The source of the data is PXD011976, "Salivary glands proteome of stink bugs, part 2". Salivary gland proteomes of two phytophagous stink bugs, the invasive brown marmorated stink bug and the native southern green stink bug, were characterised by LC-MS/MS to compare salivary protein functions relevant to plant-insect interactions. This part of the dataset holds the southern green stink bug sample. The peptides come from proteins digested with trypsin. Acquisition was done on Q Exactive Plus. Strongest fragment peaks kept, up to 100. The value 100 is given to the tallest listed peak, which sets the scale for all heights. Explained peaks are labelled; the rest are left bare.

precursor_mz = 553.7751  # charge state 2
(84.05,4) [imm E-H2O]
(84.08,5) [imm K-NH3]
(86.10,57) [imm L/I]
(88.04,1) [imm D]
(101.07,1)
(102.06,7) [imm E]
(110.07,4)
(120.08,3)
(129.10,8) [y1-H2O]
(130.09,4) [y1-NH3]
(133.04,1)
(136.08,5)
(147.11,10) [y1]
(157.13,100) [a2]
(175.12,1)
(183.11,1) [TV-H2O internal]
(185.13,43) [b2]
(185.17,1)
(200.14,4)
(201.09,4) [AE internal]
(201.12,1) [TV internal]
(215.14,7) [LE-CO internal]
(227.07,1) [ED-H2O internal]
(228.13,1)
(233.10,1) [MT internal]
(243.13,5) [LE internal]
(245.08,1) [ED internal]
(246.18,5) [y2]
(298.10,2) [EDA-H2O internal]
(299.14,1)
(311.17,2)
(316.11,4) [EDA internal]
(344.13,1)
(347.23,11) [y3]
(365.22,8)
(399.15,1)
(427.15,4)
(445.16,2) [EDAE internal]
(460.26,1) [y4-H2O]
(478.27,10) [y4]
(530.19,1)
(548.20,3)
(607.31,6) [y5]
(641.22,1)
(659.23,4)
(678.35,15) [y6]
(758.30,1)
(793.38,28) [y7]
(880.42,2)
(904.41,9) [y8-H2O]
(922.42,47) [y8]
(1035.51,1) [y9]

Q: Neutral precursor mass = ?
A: The expression (m/z − 1.00728) × 2 evaluates to 1105.536 Da.

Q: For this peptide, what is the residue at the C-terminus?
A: That is lysine (K).

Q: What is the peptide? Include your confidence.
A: ALEDAEMTVK, very strong

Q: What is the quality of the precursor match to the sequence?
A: The calculated m/z is 553.7735, so the error is +2.8 ppm.

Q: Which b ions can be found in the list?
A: b2.